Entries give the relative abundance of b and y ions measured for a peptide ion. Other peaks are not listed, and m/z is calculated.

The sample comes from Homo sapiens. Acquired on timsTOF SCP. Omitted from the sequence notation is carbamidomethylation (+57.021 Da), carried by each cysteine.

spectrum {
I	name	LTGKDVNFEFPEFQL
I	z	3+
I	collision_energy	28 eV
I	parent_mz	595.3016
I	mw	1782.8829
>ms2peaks
- 364.701 52 [b7 2+]
- 407.229 100 [y3]
- 502.756 64 [b9 2+]
- 515.282 21 [b5]
- 576.290 36 [b10 2+]
- 614.351 55 [b6]
- 624.817 98 [b11 2+]
- 633.324 11 [y5]
- 728.394 60 [b7]
- 875.462 33 [b8]
- 1151.573 24 [b10]
}

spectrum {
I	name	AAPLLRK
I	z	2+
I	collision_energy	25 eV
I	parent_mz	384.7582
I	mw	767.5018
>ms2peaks
- 303.214 64 [y2]
- 353.218 39 [b4]
- 416.298 75 [y3]
- 529.382 100 [y4]
- 626.435 56 [y5]
- 697.472 41 [y6]
}

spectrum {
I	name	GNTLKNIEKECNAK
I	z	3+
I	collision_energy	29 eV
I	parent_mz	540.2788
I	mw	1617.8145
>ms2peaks
- 273.119 62 [b3]
- 332.193 100 [y3]
- 375.184 66 [y6 2+]
- 386.203 93 [b4]
- 439.705 50 [y7 2+]
- 492.223 55 [y4]
- 496.247 37 [y8 2+]
- 553.269 64 [y9 2+]
- 564.306 46 [b10 2+]
- 617.316 74 [y10 2+]
- 621.266 33 [y5]
- 628.341 91 [b6]
- 673.858 33 [y11 2+]
- 724.382 34 [y12 2+]
- 736.862 16 [b13 2+]
- 741.425 34 [b7]
- 749.361 74 [y6]
- 870.468 28 [b8]
- 878.404 51 [y7]
}